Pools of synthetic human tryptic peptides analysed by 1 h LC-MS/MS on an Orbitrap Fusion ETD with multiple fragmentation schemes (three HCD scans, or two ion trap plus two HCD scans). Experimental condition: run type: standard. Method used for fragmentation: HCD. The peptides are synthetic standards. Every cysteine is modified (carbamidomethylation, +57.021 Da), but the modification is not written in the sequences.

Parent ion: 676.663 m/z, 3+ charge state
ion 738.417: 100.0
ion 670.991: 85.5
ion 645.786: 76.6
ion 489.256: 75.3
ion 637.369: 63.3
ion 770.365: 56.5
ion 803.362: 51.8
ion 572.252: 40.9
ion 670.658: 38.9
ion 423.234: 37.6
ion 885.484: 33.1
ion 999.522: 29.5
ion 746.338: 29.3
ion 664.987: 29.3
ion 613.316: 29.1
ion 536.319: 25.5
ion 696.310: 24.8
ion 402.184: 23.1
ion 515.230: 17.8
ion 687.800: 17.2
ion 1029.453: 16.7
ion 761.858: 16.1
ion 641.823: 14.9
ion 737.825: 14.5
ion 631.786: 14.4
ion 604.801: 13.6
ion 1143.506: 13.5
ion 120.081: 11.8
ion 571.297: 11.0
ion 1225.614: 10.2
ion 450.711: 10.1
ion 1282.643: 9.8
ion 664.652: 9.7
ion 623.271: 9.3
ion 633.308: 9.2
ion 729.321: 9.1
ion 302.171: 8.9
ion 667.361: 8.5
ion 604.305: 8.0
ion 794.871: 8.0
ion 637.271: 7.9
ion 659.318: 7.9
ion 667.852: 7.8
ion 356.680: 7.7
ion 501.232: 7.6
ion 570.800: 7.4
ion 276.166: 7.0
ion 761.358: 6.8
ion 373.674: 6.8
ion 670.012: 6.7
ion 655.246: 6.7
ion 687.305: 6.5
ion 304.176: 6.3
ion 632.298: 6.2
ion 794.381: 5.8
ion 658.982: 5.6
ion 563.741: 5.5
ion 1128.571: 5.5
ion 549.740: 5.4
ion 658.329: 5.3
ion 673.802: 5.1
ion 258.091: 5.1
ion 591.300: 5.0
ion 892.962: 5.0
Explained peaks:
276.166  y2
423.234  y3
536.319  y4
637.369  y5
738.417  y6
885.484  y7
999.522  y8
1128.571  y9
1225.614  y10
613.316  y10²⁺
1282.643  y11
641.823  y11²⁺
770.365  y13²⁺
304.176  b2
489.256  b4
746.338  b6
373.674  b6²⁺
803.362  b7
402.184  b7²⁺
450.711  b8²⁺
1029.453  b9
515.230  b9²⁺
1143.506  b10
572.252  b10²⁺
645.786  b11²⁺
696.310  b12²⁺
604.305  y10-H2O²⁺
604.801  y10-NH3²⁺
633.308  y11-NH3²⁺
761.358  y13-H2O²⁺
761.858  y13-NH3²⁺
729.321  b6-NH3
563.741  b10-NH3²⁺
637.271  b11-NH3²⁺
687.305  b12-H2O²⁺
687.800  b12-NH3²⁺
737.825  b13-H2O²⁺
794.871  b14-NH3²⁺
670.658  prec-H2O³⁺
670.991  prec-NH3³⁺
258.091  int PC
655.246  int PCGPEN
120.081  immonium F
Interpretation: FRGQPCGPENFTTIFTR [high]
Theoretical neutral mass: 2026.9683 Da | Intensity explained: 86% | Bonds covered: 12 of 16 | Neutral mass: 2026.967 Da